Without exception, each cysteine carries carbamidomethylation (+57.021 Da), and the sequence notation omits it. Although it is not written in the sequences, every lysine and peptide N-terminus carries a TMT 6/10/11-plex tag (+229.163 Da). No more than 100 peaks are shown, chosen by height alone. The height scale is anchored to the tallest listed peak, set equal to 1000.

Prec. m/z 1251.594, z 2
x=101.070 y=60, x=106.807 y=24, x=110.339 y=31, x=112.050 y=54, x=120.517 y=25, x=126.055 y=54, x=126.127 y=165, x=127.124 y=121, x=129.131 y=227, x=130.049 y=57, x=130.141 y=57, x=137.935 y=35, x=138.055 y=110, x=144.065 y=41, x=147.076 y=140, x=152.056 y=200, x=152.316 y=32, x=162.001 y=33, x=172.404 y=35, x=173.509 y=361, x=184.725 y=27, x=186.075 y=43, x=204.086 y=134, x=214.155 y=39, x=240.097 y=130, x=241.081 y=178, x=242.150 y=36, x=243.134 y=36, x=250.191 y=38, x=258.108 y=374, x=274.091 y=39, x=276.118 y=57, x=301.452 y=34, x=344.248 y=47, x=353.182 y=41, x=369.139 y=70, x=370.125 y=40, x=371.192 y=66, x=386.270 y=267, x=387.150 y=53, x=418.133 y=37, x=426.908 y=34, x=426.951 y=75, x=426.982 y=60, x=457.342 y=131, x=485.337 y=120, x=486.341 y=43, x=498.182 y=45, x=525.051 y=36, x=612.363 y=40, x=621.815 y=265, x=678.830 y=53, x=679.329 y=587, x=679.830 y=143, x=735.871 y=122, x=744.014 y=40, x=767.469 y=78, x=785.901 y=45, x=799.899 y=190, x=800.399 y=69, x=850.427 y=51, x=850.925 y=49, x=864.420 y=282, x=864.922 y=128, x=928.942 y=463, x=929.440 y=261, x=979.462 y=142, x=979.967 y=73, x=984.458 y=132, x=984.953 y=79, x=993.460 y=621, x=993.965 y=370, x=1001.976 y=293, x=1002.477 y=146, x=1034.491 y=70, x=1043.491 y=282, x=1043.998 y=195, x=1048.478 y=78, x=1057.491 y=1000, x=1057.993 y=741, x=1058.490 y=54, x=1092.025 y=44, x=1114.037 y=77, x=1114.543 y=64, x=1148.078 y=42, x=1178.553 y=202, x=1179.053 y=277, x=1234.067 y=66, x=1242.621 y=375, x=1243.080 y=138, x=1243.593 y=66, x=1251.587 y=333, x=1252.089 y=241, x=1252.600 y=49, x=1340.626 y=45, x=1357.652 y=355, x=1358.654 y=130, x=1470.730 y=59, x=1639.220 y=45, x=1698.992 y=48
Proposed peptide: RVPGQGSSEDDLQEEEQIEQ
Reliability: 99%
Elemental formula: C99[13C]4H165N28[15N]O43 | Monoisotopic mass: 2501.1721 Da | Bond coverage: 13 of 19 | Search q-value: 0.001 | Protein match: Secretogranin-2 (SCG2, P13521) | Position in protein: 526-545 | Taxon: Homo sapiens | Termini: one end was not made by the enzyme | Residues whose order the peaks leave open: P3-Q5, G6-D10
Labelled peaks:
imm. Q	101.07
tag reporter	126.13
tag reporter	127.12
tag reporter	129.13
tag reporter	130.14
y1+	147.08
int LQ-CO	214.16
int LQ	242.15
int IE	243.13
y2-H2O+	258.11
y2+	276.12
int QEE-H2O	369.14
y3-H2O+	371.19
b1+	386.27
int QEE	387.15
a2+	457.34
b2+	485.34
b2+ 13C	486.34
b10++	621.82
b11++	679.33
b11++ 13C	679.83
b12++	735.87
b5+	767.47
b13++	799.90
b13++ 13C	800.40
b14++	864.42
b14++ 13C	864.92
b15++	928.94
b15++ 13C	929.44
b16-H2O++	984.46
b16-H2O++ 13C	984.95
b16++	993.46
b16++ 13C	993.97
b17-H2O++	1048.48
b17++	1057.49
b17++ 13C	1057.99
b17++ 13C2	1058.49
b18++	1114.04
b18++ 13C	1114.54
b19++	1178.55
b19++ 13C	1179.05
b10+	1242.62
p-NH3++	1243.08
p++	1251.59
p++ 13C	1252.09
p++ 13C2	1252.60
b11-NH3+	1340.63
b11+	1357.65
b11+ 13C	1358.65
b12+	1470.73

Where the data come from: This one is from Homo sapiens. Experimental condition: material: pituitary tumour tissue; clinical group: non-functioning pituitary tumour; extract: TiO2 phosphopeptide enrichment; tmt channels: non-invasive/non-recurrent (126), invasive (127, 129), recurrent (130); fraction: bRPLC fraction 3. The digesting enzyme was trypsin. Mass spectrometer: LTQ Orbitrap. Fragmentation method: HCD.